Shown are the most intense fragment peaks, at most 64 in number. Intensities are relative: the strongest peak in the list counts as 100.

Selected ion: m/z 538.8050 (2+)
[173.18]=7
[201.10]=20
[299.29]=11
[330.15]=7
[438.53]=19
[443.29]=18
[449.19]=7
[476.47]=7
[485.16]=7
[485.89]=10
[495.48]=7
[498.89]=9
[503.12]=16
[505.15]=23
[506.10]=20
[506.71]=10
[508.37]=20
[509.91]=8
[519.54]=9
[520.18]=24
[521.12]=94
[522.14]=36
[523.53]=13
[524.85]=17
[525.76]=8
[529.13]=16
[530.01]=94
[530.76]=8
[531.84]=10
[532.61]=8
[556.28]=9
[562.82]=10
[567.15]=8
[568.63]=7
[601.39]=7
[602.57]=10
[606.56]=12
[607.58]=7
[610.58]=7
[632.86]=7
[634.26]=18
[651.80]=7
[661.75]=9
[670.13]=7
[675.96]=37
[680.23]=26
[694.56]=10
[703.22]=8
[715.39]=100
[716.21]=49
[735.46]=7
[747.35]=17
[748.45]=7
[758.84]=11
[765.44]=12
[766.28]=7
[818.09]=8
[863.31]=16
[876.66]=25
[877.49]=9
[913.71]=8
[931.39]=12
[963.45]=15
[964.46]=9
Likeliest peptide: ISELIM(ox)LNK
Match confidence: high
PTMs: oxidation on M6
Elemental formula: C47H85N11O15S
Calculated mass: 1075.5947 Da
Mass error: +0.7 ppm
Explained intensity: 33%
Bond coverage: 6 of 8
Organism: Ceratopteris richardii
Residues whose order the peaks leave open: L7-K9
Peak annotations: 173.18 a2 | 201.10 b2 | 330.15 b3 | 443.29 b4 | 521.12 y4 | 522.14 y4 13C | 530.01 precursor-18^2 | 556.28 b5 | 634.26 y5 | 703.22 b6 | 747.35 y6 | 748.45 y6 13C | 963.45 y8 | 964.46 y8 13C

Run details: The sample under study is from Ceratopteris richardii. Sample conditions: run type: fraction series; material: frond extract; extract: native extract, size exclusion chromatography. The proteins underwent trypsin digestion. The spectra were recorded on Orbitrap Fusion. The fragment scans are low resolution (about ±0.5 m/z).